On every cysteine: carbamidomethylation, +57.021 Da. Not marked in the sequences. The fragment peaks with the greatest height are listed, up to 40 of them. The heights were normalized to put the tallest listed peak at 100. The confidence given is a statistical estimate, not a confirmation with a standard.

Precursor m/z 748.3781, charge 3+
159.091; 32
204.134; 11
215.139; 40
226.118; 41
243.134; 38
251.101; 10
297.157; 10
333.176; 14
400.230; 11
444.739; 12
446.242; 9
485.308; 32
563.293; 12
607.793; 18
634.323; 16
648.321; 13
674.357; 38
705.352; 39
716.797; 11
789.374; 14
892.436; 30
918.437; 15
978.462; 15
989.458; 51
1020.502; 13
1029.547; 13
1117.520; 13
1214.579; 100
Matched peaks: [(674.357, "y5"), (789.374, "y6"), (918.437, "y7"), (989.458, "y8"), (1117.520, "y9"), (1214.579, "y10"), (607.793, "y10^2"), (243.134, "b2"), (1029.547, "b8"), (978.462, "b16^2"), (215.139, "a2"), (226.118, "PQ internal"), (297.157, "PQA internal"), (159.091, "imm. W")]
Shortlist: {"ELFKNHFIPQAEDWEALR": 0.90}
Mods: none
Molecular formula: C104H151N27O29
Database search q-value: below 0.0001
Residues whose order the peaks leave open: E1-L2, F3-I8, W14-A16, L17-R18

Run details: The sample comes from Streptococcus mutans serotype C. Sample conditions: material: cytoplasmic membrane; medium: Terleckyj defined medium; genotype: sfp deletion. Peptides were produced with trypsin as the protease. Mass spectrometer used: Q Exactive HF.